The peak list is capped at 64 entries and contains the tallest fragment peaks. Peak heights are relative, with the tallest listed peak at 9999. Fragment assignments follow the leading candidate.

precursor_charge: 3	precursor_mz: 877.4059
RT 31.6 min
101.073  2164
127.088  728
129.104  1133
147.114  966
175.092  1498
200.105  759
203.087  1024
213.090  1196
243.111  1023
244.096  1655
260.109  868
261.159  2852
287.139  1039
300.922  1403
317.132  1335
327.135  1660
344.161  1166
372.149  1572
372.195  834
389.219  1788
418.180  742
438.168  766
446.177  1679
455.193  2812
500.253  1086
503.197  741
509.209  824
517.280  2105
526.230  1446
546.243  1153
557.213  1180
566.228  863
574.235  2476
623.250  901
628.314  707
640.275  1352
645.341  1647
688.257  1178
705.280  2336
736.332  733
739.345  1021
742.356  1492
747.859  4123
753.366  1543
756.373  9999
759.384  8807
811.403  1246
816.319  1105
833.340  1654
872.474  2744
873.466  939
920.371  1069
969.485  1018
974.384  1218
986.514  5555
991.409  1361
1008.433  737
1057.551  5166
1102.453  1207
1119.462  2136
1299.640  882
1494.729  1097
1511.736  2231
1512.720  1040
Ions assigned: 756.37 (y13 2+), 759.38 (y6), 986.51 (y8), 1057.55 (y9), 747.86 (y13-NH3 2+), 261.16 (y2), 455.19 (internal-QPDN), 872.47 (y7), 574.24 (b5), 705.28 (b6), 1511.74 (y13), 101.07 (imm Q), 1119.46 (b10), 517.28 (y4), 389.22 (y3), 446.18 (b4), 327.14 (internal-PDN), 244.10 (internal-NE), 833.34 (b7), 645.34 (y5), 175.09 (a2), 742.36 (y6-NH3), 526.23 (internal-PDNQA), 991.41 (b9), 640.28 (internal-PDNQAN), 317.13 (b3), 811.40 (y14-H2O 2+), 974.38 (b9-NH3), 1102.45 (b10-NH3), 213.09 (internal-PD), 557.21 (b5-NH3), 688.26 (b6-NH3), 546.24 (a5), 129.10 (y1-H2O), 816.32 (b7-NH3), 500.25 (y4-NH3), 920.37 (b8), 287.14 (internal-QSA), 203.09 (b2), 243.11 (internal-NQ), 969.49 (y8-NH3), 147.11 (y1), 260.11 (internal-QM), 372.20 (y3-NH3), 200.11 (internal-AQ), 418.18 (a4), 503.20 (internal-MNEQ), 628.31 (y5-NH3)
Sequence: AMNEQMQSAQPDNQANINQQQNK (confidence 99%)
PTMs: none
Formula: C103H168N36O41S2
Mass error: +13.3 ppm
Share of listed intensity explained: 86%
Cleavages seen: 18 of 22
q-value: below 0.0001
Precursor neutral mass: 2629.196 Da

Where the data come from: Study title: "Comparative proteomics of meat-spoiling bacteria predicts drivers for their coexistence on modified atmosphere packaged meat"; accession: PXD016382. Recorded for this sample: material: bacterial cells; medium: meat simulation medium; time: exponential growth phase. Protease for the digest: trypsin. Instrument: Q Exactive HF-X; fragmentation: HCD.